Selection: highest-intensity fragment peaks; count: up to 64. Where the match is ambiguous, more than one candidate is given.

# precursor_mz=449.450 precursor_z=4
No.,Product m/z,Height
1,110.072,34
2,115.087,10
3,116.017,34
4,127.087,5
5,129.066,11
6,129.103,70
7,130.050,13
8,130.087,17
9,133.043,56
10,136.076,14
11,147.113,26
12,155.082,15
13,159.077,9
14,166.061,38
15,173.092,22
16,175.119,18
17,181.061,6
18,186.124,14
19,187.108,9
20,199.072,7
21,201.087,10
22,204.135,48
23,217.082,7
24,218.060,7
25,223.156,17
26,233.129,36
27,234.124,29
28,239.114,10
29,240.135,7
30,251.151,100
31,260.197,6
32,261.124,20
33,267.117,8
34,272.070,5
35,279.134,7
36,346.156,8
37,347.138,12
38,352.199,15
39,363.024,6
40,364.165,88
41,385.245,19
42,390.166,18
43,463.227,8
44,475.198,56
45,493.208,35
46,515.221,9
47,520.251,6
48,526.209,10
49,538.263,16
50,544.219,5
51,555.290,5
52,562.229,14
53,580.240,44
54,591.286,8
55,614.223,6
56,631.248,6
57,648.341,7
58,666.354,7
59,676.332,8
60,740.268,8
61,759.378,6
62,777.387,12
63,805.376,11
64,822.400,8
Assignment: IHTGEKPYEC[Carbamidomethyl]SEC[Carbamidomethyl]GK
Est. probability: 90%
Mods: carbamidomethylation on C10 and carbamidomethylation on C13
Formula: C74H115N21O27S2
Matched intensity: 69%
Bonds covered: 10 of 14
Neutral mass: 1793.771 Da
Order taken from the database: I1-H2, G4-E5, P7-E9
Assigned peaks: 147.11 y1 | 204.14 y2 | 364.17 y3 | 493.21 y4 | 580.24 y5 | 740.27 y6 | 251.15 b2 | 352.20 b3 | 538.26 b5 | 666.35 b6 | 129.10 y1-18 | 130.09 y1-17 | 186.12 y2-18 | 187.11 y2-17 | 346.16 y3-18 | 347.14 y3-17 | 475.20 y4-18 | 562.23 y5-18 | 520.25 b5-18 | 648.34 b6-18 | 223.16 a2 | 159.08 int(TG) | 199.07 int(SE-18) | 217.08 int(SE) | 218.06 int(C[Carbamidomethyl]G) | 233.13 int(PY-28) | 239.11 int(HT) | 261.12 int(PY) | 390.17 int(PYE) | 110.07 immonium H | 133.04 immonium C(cam) | 136.08 immonium Y

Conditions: The origin of the sample is Homo sapiens. Recorded for this sample: strain: HEK293T; material: cells; method: Q Exactive, data-dependent MS/MS. The protease here was trypsin. Fragmentation was carried out by HCD.